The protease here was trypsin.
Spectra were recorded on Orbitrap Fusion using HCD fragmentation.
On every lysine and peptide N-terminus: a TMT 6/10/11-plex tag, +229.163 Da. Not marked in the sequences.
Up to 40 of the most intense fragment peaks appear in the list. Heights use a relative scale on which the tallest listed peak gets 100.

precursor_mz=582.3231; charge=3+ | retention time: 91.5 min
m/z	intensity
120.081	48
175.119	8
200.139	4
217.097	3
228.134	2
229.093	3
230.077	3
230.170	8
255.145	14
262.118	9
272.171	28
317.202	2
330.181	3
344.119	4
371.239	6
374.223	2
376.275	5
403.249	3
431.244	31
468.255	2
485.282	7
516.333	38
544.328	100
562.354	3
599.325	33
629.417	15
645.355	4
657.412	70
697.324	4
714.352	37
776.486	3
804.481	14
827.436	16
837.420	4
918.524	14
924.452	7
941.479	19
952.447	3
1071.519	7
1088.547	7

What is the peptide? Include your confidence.
- SGGLIFNLDNNVPR (99%)

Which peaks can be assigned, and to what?
y1 at 175.119; y2 at 272.171; y3 at 371.239; y4 at 485.282; y5 at 599.325; y6 at 714.352; y7 at 827.436; y8 at 941.479; y9 at 1088.547; b1 at 317.202; b2 at 374.223; b3 at 431.244; b4 at 544.328; b5 at 657.412; b6 at 804.481; b7 at 918.524; y2-NH3 at 255.145; y4-NH3 at 468.255; y6-NH3 at 697.324; y8-NH3 at 924.452; y9-NH3 at 1071.519; a3 at 403.249; a4 at 516.333; a5 at 629.417; a6 at 776.486; internal NL-CO at 200.139; internal NL at 228.134; internal NN at 229.093; internal DN at 230.077; internal FN at 262.118; internal DNN at 344.119; immonium F at 120.081; intact tag at 230.170

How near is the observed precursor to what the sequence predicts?
From the calculated m/z, 582.3230, an error of +0.2 ppm follows.

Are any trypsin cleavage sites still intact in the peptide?
The peptide contains none.